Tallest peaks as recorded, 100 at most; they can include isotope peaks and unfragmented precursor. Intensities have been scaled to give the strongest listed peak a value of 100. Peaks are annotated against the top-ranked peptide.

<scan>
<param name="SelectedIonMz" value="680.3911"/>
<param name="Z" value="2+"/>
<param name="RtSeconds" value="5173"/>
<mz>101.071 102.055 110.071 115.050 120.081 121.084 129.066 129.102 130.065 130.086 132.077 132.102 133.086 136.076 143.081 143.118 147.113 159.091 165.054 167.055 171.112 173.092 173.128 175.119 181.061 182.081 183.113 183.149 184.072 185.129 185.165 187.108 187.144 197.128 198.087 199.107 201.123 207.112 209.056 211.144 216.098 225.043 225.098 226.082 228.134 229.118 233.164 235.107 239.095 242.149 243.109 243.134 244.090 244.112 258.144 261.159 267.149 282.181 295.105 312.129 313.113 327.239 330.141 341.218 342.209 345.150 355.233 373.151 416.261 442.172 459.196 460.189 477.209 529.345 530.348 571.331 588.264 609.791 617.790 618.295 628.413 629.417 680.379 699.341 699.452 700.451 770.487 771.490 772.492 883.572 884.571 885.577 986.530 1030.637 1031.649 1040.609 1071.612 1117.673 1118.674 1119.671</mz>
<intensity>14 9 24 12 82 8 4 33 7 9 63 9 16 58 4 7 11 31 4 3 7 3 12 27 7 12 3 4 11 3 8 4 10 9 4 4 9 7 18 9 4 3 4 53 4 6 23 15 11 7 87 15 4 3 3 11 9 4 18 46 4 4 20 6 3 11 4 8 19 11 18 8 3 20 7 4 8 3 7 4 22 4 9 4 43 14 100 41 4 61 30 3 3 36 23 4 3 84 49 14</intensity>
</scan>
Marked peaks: 175.119 = y1; 416.261 = y4; 529.345 = y5; 628.413 = y6; 699.452 = y7; 770.487 = y8; 883.572 = y9; 1030.637 = y10; 1117.673 = y11; 243.109 = b2; 330.141 = b3; 477.209 = b4; 225.098 = b2-H2O; 226.082 = b2-NH3; 312.129 = b3-H2O; 313.113 = b3-NH3; 459.196 = b4-H2O; 129.066 = internal-GA; 143.081 = internal-AA; 143.118 = internal-AV-CO; 171.112 = internal-AV; 185.129 = internal-IA; 198.087 = internal-QS-H2O; 207.112 = internal-SF-CO; 216.098 = internal-QS; 233.164 = internal-FI-CO; 235.107 = internal-SF; 242.149 = internal-AAV; 261.159 = internal-FI; 341.218 = internal-AVIG; 355.233 = internal-IAAV; 101.071 = Q immonium; 120.081 = F immonium; 121.084 = F immonium isotope; 244.112 = b2 isotope; 530.348 = y5 isotope; 629.417 = y6 isotope; 700.451 = y7 isotope; 771.490 = y8 isotope; 772.492 = y8 2nd isotope; 884.571 = y9 isotope; 885.577 = y9 2nd isotope; 1031.649 = y10 isotope; 1118.674 = y11 isotope; 1119.671 = y11 2nd isotope
Candidates, best first:
- NQSFIAAVIGAIR	99%
PTMs: none
Precursor mass error: +0.5 ppm
Matched intensity: 64%
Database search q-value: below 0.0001
Protein's organism: Drosophila melanogaster
Measured neutral mass: 1358.768 Da
Stretches of unproven order: N1-Q2, G10-I12

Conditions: Organism of origin: Drosophila melanogaster. For digestion, trypsin was used. Mass spectrometer Q Exactive, fragmentation HCD.